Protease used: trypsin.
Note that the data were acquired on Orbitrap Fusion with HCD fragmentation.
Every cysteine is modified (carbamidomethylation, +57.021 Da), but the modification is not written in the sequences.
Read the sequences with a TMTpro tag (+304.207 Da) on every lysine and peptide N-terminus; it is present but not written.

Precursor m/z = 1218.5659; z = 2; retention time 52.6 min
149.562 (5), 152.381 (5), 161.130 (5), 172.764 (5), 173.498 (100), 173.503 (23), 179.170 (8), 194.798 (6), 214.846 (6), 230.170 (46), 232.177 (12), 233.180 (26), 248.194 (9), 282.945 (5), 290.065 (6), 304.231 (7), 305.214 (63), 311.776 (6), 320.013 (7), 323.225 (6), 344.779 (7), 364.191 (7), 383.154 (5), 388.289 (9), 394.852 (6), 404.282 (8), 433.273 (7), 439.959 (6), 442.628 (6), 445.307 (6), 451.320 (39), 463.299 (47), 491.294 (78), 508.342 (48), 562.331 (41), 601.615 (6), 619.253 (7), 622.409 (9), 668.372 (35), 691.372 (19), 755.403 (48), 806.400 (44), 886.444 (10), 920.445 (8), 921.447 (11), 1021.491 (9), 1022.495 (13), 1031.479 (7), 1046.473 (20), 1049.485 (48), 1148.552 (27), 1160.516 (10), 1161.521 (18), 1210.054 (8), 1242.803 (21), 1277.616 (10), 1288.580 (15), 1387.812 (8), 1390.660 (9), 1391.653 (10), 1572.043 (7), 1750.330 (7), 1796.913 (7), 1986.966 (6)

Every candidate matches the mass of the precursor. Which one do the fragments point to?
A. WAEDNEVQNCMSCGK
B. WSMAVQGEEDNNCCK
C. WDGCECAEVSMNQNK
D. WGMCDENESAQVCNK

The peptide is WAEDNEVQNCMSCGK (A).

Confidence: confident
Assigned peaks: 305.21 (intact tag) | 451.32 (y1) | 463.30 (a1) | 491.29 (b1) | 508.34 (y2) | 562.33 (b2) | 668.37 (y3) | 691.37 (b3) | 755.40 (y4) | 806.40 (b4) | 886.44 (y5) | 920.45 (b5) | 1021.49 (a6) | 1031.48 (b6-18) | 1046.47 (y6) | 1049.49 (b6) | 1148.55 (b7) | 1160.52 (y7) | 1210.05 (parent-17^2) | 1288.58 (y8) | 1390.66 (b9) | 1391.65 (b9 iso1)